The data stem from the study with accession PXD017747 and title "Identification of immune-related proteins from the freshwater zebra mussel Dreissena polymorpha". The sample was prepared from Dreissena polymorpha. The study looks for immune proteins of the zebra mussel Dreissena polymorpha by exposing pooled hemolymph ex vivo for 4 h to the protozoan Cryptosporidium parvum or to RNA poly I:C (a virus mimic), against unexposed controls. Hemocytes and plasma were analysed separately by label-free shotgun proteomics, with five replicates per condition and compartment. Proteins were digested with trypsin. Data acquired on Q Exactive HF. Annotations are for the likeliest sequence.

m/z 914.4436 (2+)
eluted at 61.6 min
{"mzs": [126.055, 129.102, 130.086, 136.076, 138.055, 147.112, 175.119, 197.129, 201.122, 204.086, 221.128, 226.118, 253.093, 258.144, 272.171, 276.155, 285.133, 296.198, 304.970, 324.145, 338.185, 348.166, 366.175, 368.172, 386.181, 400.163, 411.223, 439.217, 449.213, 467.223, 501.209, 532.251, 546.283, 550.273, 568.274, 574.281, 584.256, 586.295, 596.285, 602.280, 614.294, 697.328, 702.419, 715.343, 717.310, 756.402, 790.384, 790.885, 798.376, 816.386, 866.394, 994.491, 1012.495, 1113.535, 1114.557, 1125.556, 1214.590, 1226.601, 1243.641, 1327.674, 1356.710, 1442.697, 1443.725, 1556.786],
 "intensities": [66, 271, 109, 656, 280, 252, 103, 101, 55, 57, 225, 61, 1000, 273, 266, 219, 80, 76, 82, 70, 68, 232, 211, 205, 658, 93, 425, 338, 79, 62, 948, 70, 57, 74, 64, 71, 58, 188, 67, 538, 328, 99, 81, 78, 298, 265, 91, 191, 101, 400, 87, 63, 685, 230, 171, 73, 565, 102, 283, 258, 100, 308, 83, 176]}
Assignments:
| m/z | ion |
|---|---|
| 147.112 | y(1) |
| 276.155 | y(2) |
| 439.217 | y(3) |
| 602.280 | y(4) |
| 717.310 | y(5) |
| 1113.535 | y(9) |
| 1214.590 | y(10) |
| 1327.674 | y(11) |
| 1442.697 | y(12) |
| 790.384 | y(13)^2+ |
| 386.181 | b(3) |
| 501.209 | b(4) |
| 614.294 | b(5) |
| 715.343 | b(6) |
| 816.386 | b(7) |
| 1226.601 | b(11) |
| 129.102 | y(1)-H2O |
| 130.086 | y(1)-NH3 |
| 258.144 | y(2)-H2O |
| 368.172 | b(3)-H2O |
| 596.285 | b(5)-H2O |
| 697.328 | b(6)-H2O |
| 798.376 | b(7)-H2O |
| 994.491 | b(9)-H2O |
| 221.128 | a(2) |
| 586.295 | a(5) |
| 197.129 | int. PV |
| 253.093 | int. HD |
| 285.133 | int. FH |
| 296.198 | int. PVV |
| 366.175 | int. HDI |
| 400.163 | int. FHD |
| 411.223 | int. PVVD |
| 467.223 | int. HDIT |
| 574.281 | int. PVVDY |
| 136.076 | imm(Y) |
Shortlist:
  TFHDITTPVVDYYEK: secure, 99%
Precursor error: -0.0 ppm
Backbone bonds with an ion: 11 of 14
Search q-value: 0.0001
Species: Dreissena polymorpha
Neutral mass: 1826.873 Da
Order not fixed by the main ion series: T1-F2, P8-V10